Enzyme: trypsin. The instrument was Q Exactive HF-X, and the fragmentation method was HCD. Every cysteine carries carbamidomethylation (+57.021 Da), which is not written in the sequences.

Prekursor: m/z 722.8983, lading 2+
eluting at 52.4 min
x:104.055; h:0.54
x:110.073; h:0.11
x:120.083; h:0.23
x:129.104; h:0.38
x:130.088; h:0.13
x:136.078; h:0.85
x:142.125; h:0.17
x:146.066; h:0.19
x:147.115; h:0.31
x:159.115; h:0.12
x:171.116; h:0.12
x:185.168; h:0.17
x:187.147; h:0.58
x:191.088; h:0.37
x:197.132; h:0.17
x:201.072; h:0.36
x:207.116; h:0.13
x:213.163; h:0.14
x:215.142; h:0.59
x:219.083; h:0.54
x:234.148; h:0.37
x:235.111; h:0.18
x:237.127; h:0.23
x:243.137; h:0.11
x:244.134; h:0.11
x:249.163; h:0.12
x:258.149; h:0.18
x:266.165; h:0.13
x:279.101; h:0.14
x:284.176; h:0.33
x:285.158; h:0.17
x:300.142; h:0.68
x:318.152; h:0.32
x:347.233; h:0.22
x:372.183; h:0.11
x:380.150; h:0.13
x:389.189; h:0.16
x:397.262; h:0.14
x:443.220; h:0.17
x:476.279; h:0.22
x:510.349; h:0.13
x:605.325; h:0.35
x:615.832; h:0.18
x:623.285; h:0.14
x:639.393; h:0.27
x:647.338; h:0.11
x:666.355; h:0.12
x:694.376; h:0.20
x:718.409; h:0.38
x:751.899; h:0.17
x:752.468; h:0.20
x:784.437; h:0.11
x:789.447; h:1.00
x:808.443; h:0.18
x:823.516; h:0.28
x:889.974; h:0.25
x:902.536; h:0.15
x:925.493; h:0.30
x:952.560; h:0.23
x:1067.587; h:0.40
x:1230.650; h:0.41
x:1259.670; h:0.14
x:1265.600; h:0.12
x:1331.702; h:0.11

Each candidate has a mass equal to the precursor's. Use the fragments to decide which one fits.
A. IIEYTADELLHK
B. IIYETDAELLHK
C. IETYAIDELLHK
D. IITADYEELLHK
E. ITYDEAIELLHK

Choose E, ITYDEAIELLHK. Matched b and y ions: 7 for A, 7 for B, 8 for C, 7 for D and 13 for E.

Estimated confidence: 99%
Peak labels: Imm-H 110.073, y1-H2O+ 129.104, y1-NH3+ 130.088, Imm-Y 136.078, y1+ 147.115, a2+ 187.147, b2-H2O+ 197.132, b2+ 215.142, y2-H2O+ 266.165, y2+ 284.176, internal-TYD 380.150, y3+ 397.262, internal-EAIE 443.220, y4+ 510.349, y10++ 615.832, y5+ 639.393, y11++ 666.355, y7+ 823.516, y8+ 952.560, y9+ 1067.587, y10+ 1230.650, y11+ 1331.702